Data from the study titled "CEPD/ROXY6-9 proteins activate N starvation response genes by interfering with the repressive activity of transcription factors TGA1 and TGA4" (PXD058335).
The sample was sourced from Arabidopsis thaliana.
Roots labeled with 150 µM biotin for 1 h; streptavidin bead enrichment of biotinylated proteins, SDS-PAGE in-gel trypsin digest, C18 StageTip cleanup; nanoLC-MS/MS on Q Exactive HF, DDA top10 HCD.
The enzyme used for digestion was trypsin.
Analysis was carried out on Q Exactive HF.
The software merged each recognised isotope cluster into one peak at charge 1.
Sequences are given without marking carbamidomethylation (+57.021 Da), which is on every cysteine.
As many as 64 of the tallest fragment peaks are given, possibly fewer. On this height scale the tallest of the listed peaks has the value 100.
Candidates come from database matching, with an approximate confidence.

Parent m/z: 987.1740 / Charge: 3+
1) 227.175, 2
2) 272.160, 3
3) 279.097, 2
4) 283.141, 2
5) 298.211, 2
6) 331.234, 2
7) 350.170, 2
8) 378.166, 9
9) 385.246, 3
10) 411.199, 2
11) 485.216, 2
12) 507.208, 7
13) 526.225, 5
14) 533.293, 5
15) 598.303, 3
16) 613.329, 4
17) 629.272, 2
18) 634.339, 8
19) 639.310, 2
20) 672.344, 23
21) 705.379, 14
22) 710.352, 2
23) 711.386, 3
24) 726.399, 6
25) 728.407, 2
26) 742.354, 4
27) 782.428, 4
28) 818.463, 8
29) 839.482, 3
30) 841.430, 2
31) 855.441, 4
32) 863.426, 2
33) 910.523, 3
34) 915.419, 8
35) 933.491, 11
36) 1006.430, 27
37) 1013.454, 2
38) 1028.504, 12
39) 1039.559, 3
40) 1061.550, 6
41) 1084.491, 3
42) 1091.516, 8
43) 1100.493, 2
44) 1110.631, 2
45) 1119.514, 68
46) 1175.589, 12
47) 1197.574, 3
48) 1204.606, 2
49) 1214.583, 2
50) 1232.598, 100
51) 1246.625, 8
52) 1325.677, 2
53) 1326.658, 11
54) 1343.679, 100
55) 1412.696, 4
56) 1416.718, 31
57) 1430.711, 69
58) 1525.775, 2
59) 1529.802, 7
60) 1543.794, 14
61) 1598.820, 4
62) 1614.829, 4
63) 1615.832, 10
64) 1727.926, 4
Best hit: (fo)-SYVEKPNCIILAISPANQDIATSDAIK
Match confidence: favoured
Alternative assignments: S(fo)YVEKPNCIILAISPANQDIATSDAIK - outside chance
The fragments leave the site open.
Observed mass: 2958.500 Da
Peak identities, assuming the first: 331.234: y3 | 533.293: y5 | 634.339: y6 | 705.379: y7 | 818.463: y8 | 933.491: y9 | 1061.550: y10 | 1175.589: y11 | 1246.625: y12 | 1343.679: y13 | 672.344: y13(2+) | 1430.711: y14 | 1543.794: y15 | 1614.829: y16 | 1727.926: y17 | 279.097: b2 | 378.166: b3 | 507.208: b4 | 1006.430: b8 | 1119.514: b9 | 1232.598: b10 | 1416.718: b12 | 1529.802: b13 | 1325.677: y13-H2O | 1326.658: y13-NH3 | 1412.696: y14-H2O | 1525.775: y15-H2O | 1214.583: b10-H2O | 1598.820: b14-H2O | 350.170: a3 | 1091.516: a9 | 1204.606: a10 | 227.175: int. II | 272.160: int. AIS | 283.141: int. PAN | 298.211: int. ILA | 385.246: int. LAIS | 411.199: int. PANQ | 485.216: int. PNCI | 526.225: int. PANQD | 598.303: int. PNCII | 639.310: int. PANQDI | 711.386: int. PNCIIL